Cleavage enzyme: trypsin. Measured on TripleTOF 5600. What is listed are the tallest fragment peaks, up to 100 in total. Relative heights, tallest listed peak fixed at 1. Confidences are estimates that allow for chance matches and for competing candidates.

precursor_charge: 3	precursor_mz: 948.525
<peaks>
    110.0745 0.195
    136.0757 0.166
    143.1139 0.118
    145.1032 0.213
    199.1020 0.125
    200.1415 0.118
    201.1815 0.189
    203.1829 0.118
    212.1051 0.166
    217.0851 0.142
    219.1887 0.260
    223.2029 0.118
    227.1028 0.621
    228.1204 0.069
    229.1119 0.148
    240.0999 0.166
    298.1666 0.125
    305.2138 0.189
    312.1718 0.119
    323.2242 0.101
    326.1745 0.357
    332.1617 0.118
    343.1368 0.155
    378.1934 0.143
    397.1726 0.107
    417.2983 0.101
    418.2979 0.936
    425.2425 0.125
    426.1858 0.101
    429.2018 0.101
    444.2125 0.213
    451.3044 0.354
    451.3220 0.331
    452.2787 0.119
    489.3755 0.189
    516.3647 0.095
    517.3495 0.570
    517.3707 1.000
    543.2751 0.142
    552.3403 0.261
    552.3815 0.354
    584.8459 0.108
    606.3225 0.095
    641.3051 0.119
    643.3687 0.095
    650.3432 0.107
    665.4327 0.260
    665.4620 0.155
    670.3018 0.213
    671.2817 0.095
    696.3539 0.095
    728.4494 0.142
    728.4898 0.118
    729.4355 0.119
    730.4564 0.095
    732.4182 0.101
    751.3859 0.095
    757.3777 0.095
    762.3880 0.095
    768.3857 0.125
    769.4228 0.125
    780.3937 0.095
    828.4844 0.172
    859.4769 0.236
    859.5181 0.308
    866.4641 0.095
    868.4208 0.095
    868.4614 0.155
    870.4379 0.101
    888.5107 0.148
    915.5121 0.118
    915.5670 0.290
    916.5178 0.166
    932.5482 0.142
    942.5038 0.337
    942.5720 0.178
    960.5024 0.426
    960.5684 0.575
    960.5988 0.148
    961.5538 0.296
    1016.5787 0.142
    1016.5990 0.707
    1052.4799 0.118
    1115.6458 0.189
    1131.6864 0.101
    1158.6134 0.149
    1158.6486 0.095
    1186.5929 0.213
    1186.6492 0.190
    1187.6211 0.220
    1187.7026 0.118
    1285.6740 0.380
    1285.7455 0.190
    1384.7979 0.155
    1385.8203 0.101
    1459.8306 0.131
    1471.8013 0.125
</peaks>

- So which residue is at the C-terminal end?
  Lysine, symbol K.

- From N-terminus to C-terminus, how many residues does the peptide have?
  Number of residues: 20.

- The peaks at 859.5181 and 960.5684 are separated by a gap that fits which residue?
  The gap equals 101.0503 and corresponds to threonine (T), which has a residue mass of 101.0477.

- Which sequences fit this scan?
  (+304.21)-LVPNMTPEVVSEQVTSYLTK(+304.21) (0.99)

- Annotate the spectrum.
  451.3220 → y(1) +K(+304.21)
665.4620 → y(3) +LT
915.5670 → y(5) +SY
1016.5990 → y(6) +T
1115.6458 → y(7) +V
1459.8306 → y(10) +SEQ
942.5038 → y(14)²⁺
418.2979 → b(1) +(+304.21)-L
517.3707 → b(2) +V
728.4494 → b(4) +PN
859.5181 → b(5) +M
960.5684 → b(6) +T
1186.6492 → b(8) +PE
1384.7979 → b(10) +VV
1471.8013 → b(11) +S
489.3755 → a(2)
1158.6486 → a(8)
326.1745 → internal PEV
425.2425 → internal PEVV
444.2125 → internal VSEQ
136.0757 → imm(Y)
305.2138 → intact tag

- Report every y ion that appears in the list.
  y1, y3, y5, y6, y7, y10 and y14.

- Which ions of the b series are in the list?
  b1, b2, b4, b5, b6, b8, b10 and b11.

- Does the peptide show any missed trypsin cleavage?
  No missed cleavages.

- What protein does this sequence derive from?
  Cytosolic non-specific dipeptidase (CNDP2, A0ABI7X4T6), residues 344 to 363.